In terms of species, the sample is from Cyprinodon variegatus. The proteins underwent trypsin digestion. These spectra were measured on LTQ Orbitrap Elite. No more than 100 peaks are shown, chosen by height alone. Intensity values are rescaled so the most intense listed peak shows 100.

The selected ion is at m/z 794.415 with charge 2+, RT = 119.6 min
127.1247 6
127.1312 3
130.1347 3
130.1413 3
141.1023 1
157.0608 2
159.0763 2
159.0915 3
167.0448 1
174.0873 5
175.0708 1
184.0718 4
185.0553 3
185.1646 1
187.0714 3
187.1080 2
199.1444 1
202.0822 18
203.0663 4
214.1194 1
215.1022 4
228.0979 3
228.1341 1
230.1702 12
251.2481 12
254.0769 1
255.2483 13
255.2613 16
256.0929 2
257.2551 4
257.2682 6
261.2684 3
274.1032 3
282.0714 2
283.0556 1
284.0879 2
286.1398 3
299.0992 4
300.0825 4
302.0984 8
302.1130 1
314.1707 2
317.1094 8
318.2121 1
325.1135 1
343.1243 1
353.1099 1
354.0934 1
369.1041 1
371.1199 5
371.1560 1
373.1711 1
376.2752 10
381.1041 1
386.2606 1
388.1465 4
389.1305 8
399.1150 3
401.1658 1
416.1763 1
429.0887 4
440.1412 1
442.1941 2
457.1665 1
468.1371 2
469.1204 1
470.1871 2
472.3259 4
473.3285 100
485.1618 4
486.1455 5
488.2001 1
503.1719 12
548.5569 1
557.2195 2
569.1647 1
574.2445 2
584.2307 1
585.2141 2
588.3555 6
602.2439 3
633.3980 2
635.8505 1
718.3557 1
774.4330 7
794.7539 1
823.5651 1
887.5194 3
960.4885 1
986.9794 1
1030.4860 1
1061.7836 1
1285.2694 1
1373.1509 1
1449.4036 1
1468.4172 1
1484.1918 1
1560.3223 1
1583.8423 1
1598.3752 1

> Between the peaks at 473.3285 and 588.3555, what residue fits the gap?
With a residue mass of 115.0269, aspartate (D) matches the gap of 115.0270.

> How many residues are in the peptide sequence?
12 residues long.

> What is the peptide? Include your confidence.
  NSDADVVIWDPK[TMT6plex]: 99%

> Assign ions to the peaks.
127.1247 is reporter; 127.1312 is reporter; 130.1347 is reporter; 130.1413 is reporter; 159.0763 is int DA-CO; 159.0915 is immonium W; 174.0873 is a(2); 175.0708 is int SD-CO; 184.0718 is b(2)-H2O; 185.0553 is b(2)-NH3; 187.0714 is int DA; 187.1080 is int DV-CO; 199.1444 is int VV; 202.0822 is b(2); 203.0663 is int SD; 215.1022 is int DV; 230.1702 is tag ion; 256.0929 is int SDA-H2O; 274.1032 is int SDA; 286.1398 is int ADV; 299.0992 is b(3)-H2O; 300.0825 is b(3)-NH3; 302.0984 is int DAD; 302.1130 is int WD; 314.1707 is int DVV; 317.1094 is b(3); 371.1199 is b(4)-NH3; 376.2752 is y(1); 388.1465 is b(4); 389.1305 is int SDAD; 401.1658 is int DADV; 473.3285 is y(2); 485.1618 is b(5)-H2O; 486.1455 is b(5)-NH3; 503.1719 is b(5); 574.2445 is a(6); 584.2307 is b(6)-H2O; 585.2141 is b(6)-NH3; 588.3555 is y(3); 602.2439 is b(6); 774.4330 is y(4); 887.5194 is y(5)

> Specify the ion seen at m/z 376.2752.
Peak m/z 376.2752 -> y(1): the last residue (K), charge 1+.

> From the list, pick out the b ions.
b2, b3, b4, b5 and b6.

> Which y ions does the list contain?
y1, y2, y3, y4 and y5.